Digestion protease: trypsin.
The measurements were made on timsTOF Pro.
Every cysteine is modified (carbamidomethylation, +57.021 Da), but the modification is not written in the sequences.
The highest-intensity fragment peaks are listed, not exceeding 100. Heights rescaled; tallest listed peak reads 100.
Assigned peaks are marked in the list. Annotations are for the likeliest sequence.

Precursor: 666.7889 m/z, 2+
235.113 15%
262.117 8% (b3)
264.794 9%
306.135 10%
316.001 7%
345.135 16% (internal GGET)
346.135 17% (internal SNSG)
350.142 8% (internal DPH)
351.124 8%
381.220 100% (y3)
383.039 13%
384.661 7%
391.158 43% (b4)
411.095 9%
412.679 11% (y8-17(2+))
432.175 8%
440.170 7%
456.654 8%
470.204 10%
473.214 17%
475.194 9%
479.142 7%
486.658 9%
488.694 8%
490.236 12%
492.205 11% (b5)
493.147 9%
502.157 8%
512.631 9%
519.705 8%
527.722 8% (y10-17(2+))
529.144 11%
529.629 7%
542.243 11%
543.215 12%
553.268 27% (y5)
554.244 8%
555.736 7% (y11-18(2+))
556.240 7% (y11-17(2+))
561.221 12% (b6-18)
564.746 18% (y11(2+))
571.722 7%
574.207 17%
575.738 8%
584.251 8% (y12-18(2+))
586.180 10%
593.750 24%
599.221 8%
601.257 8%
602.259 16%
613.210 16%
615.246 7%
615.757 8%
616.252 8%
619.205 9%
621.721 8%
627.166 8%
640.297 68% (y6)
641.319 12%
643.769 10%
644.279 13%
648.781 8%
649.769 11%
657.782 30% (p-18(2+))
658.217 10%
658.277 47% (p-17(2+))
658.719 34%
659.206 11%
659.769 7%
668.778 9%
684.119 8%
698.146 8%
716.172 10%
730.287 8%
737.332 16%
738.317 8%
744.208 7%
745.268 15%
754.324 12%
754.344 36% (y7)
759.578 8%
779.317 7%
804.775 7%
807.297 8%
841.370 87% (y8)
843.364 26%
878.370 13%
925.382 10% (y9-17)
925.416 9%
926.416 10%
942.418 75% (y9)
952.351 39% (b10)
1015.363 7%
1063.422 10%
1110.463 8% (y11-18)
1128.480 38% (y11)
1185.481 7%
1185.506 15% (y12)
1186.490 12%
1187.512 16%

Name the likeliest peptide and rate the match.
  FGGETSNSGDPHK 99%

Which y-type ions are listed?
y3, y5, y6, y7, y8, y9, y11 and y12.

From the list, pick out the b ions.
b3, b4, b5 and b10.

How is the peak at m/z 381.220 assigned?
You are looking at y3 at m/z 381.220, which corresponds to the last 3 residues (PHK), charge 1+.

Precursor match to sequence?
The error is -8.2 ppm, given a calculated m/z of 666.7944.